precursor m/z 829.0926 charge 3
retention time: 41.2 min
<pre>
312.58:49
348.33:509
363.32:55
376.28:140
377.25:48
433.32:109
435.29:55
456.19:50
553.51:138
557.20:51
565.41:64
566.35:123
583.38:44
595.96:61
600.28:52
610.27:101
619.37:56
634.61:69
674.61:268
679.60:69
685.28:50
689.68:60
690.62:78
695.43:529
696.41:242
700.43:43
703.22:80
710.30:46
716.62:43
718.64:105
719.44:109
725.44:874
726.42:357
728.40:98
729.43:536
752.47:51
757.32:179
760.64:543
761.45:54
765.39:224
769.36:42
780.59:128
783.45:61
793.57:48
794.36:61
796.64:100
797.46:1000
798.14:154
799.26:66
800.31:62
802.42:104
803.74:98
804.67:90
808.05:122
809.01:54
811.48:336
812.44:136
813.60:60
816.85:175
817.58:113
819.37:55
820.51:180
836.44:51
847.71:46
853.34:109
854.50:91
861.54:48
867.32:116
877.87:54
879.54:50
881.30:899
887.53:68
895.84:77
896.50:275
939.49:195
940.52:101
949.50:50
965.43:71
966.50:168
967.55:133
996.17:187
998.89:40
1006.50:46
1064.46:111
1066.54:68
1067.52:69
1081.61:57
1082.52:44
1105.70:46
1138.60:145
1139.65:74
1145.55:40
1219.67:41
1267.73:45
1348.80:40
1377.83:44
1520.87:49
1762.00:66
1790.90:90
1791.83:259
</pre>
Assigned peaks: 348.33 [b4++] | 363.32 [y7++] | 456.19 [y4+] | 553.51 [b8++] | 557.20 [y5+] | 610.27 [y6-H2O+ or b9++] | 634.61 [y12++] | 674.61 [b10++] | 695.43 [b4+] | 696.41 [b4+ M+1] | 725.44 [y7+] | 726.42 [y7+ M+1] | 760.64 [b12++] | 803.74 [y15++] | 808.05 [b13-H2O++] | 816.85 [b13++] | 836.44 [y8-NH3+] | 847.71 [y16++] | 853.34 [y8+] | 861.54 [b6-H2O+] | 879.54 [b6+] | 881.30 [b14++] | 949.50 [y9-NH3+] | 966.50 [y9+] | 967.55 [y9+ M+1] | 1064.46 [y10-NH3+] | 1081.61 [y10+] | 1082.52 [y10+ M+1] | 1105.70 [b8+] | 1138.60 [y11+] | 1139.65 [y11+ M+1] | 1267.73 [y12+] | 1790.90 [y17+]
Rank 1: (+229.16)-PRPDPSPEIEGDLQPATHGSR
Confidence: 99%
Formula: C103[13C]4H170N31[15N]O36
Error: -0.0 ppm
Intensity explained: 46%
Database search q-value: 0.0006
Source protein: NADH dehydrogenase [ubiquinone] 1 alpha subcomplex subunit 8 (NDUFA8, P51970)
Protein positions: 146-166
Protein's organism: Homo sapiens
Neutral mass: 2484.256 Da

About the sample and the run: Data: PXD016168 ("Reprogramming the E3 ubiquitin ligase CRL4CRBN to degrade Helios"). Sample source (organism): Homo sapiens. Sample conditions: run type: fraction series; strain: Jurkat; material: cells; health: T-cell acute lymphoblastic leukemia cell line; time: 4 hours; tmt channels: vehicle (DMSO) x3, ALV1 1 µM, ALV2 1 µM; fraction: 8. Proteins were digested with trypsin. Acquisition details: instrument Orbitrap Fusion Lumos, fragmentation CID. MS2 resolution: low (0.5 m/z tolerance).